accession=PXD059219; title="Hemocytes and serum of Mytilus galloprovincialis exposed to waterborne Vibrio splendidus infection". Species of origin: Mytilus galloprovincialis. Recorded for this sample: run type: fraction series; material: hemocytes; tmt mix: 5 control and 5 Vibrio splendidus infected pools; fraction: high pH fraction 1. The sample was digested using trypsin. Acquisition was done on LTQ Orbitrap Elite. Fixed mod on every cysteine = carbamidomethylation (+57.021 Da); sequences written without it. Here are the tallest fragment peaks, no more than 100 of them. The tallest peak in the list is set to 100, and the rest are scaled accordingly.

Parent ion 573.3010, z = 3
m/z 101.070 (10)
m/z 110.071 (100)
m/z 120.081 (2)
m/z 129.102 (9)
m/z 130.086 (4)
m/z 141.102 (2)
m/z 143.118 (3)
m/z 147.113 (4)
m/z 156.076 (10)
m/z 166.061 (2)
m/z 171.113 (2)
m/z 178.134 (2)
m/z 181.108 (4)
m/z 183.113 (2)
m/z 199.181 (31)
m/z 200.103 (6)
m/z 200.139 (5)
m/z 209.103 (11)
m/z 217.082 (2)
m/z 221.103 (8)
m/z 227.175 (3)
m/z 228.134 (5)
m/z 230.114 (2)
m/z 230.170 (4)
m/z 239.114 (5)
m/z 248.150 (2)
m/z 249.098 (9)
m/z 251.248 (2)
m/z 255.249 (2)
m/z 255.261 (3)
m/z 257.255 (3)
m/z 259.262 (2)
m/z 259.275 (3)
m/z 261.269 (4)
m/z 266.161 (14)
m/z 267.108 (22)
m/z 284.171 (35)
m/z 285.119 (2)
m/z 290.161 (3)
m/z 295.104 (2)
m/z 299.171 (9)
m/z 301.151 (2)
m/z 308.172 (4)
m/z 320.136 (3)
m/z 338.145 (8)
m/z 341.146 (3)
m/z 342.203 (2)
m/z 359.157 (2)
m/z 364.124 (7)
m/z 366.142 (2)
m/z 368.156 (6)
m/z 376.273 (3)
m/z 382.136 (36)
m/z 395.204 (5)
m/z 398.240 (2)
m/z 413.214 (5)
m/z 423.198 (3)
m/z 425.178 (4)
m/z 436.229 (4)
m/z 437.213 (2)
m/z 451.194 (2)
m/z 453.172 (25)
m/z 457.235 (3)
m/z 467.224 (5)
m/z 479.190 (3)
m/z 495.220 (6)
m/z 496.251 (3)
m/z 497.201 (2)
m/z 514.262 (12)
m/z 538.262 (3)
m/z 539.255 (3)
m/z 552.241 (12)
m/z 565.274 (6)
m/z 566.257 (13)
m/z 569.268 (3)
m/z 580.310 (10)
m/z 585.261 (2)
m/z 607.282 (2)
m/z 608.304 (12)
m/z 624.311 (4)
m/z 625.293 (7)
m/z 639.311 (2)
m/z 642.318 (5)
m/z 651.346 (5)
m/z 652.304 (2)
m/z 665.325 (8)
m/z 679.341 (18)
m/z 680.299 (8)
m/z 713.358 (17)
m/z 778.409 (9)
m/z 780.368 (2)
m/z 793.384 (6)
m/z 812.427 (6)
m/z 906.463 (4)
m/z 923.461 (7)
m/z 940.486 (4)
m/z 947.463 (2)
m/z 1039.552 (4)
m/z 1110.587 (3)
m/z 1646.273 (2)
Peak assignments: 147.113 = y1, 284.171 = y2, 413.214 = y3, 514.262 = y4, 642.318 = y5, 713.358 = y6, 812.427 = y7, 940.486 = y8, 1039.552 = y9, 1110.587 = y10, 227.175 = b2, 342.203 = b3, 608.304 = b5, 679.341 = b6, 778.409 = b7, 906.463 = b8, 129.102 = y1-H2O, 130.086 = y1-NH3, 266.161 = y2-H2O, 395.204 = y3-H2O, 496.251 = y4-H2O, 624.311 = y5-H2O, 625.293 = y5-NH3, 923.461 = y8-NH3, 199.181 = a2, 580.310 = a5, 651.346 = a6, 143.118 = internal AV-CO, 171.113 = internal AV, 181.108 = internal HA-CO, 200.103 = internal AQ, 200.139 = internal VQ-CO, 209.103 = internal HA, 228.134 = internal VQ, 230.114 = internal QT, 239.114 = internal EH-CO, 249.098 = internal EH-H2O, 267.108 = internal EH, 299.171 = internal AVQ, 301.151 = internal AQT, 308.172 = internal HAV, 320.136 = internal EHA-H2O, 338.145 = internal EHA, 341.146 = internal QTE-H2O, 359.157 = internal QTE, 364.124 = internal DEH-H2O, 368.156 = internal TEH, 382.136 = internal DEH, 398.240 = internal AVQV, 436.229 = internal HAVQ, 437.213 = internal EHAV, 453.172 = internal DEHA, 495.220 = internal IDEH, 101.070 = imm(Q), 110.071 = imm(H)
Likeliest peptide: LIDEHAVQVAQTEHK
ID confidence: firm, 99%
Modifications: none
Calculated mass: 1716.8795 Da
Error: +1.0 ppm
Matched intensity: 77%
Protein match: Transglutaminase-like domain-containing protein (MGAL_10B086807, A0A8B6H439)
Species: Mytilus galloprovincialis